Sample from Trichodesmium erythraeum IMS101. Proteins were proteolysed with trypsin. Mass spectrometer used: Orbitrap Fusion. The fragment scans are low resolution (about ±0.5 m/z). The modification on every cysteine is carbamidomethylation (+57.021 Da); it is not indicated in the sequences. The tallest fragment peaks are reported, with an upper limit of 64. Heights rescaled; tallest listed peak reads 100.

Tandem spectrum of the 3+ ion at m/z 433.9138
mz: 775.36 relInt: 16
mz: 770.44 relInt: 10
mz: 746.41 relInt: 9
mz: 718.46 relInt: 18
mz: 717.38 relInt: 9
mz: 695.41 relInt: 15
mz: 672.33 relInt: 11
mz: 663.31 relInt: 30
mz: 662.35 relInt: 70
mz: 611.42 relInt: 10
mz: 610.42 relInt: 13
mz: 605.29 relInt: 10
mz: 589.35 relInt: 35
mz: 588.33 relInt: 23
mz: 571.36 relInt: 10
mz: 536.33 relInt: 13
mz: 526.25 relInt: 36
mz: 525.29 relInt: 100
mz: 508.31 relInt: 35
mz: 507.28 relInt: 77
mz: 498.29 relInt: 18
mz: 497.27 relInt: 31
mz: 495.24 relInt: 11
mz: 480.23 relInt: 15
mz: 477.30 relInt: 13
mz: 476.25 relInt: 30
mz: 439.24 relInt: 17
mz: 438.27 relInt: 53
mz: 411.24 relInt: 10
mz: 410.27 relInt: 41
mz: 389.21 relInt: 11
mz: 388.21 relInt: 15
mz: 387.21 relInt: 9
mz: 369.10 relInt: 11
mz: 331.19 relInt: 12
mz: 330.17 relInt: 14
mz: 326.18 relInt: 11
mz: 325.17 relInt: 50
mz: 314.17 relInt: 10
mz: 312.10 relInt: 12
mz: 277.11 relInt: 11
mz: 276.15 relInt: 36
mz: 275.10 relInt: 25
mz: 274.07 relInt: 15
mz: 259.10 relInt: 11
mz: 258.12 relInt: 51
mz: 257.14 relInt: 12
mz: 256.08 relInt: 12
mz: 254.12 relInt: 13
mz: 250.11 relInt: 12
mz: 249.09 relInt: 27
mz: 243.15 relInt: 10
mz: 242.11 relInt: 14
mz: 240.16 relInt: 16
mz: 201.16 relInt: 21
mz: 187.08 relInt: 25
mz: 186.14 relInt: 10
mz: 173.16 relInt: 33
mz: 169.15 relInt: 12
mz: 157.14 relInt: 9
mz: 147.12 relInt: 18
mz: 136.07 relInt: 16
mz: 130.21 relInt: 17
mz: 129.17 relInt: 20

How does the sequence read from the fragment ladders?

The precursor's neutral mass is 1298.720 Da, given m/z 433.9138 and charge 3+.

Beginning at water plus a proton (19.018), read the y ions from the C-terminus:
y1 147.12: +128.10 = K/Q
y2 276.15: +129.03 = E
y3 389.21: +113.06 = L/I
y4 476.25: +87.04 = S
y5 605.29: +129.04 = E
y6 662.35: +57.06 = G
y7 775.36: +113.01 = L/I
Last y ion to whole peptide (MH+): 524.37 = a gap, left open

b-ion ladder, read starting at the N-terminus, from a single proton (1.007):
b2 254.12: +253.11 = maybe P + R; order not shown
b3 325.17: +71.05 = A
b4 438.27: +113.10 = L/I
b5 525.29: +87.02 = S
b7 695.41: +170.12 = maybe A + V, or G + L/I; order not shown

Together the steps give {253.11}ALSLGESLE(K/Q), with each open stretch written as its mass. Each L may be isoleucine.

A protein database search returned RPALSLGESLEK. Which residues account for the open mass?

The gap of 253.11 is RP, calculated 253.154.
Peptide mass: 1298.719 Da (calculated).

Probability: 99%
Peak assignments: 147.12 -> y1 +K; 276.15 -> y2 +E; 389.21 -> y3 +L; 476.25 -> y4 +S; 605.29 -> y5 +E; 662.35 -> y6 +G; 775.36 -> y7 +L; 388.21 -> y7++; 254.12 -> b2 +RP; 325.17 -> b3 +A; 438.27 -> b4 +L; 525.29 -> b5 +S; 695.41 -> b7 +LG; 588.33 -> y5-NH3; 507.28 -> b5-H2O; 129.17 -> a1 or y1-H2O; 439.24 -> b4 M+1; 477.30 -> y4 M+1; 508.31 -> b5-H2O M+1; 526.25 -> b5 M+1; 663.31 -> y6 M+1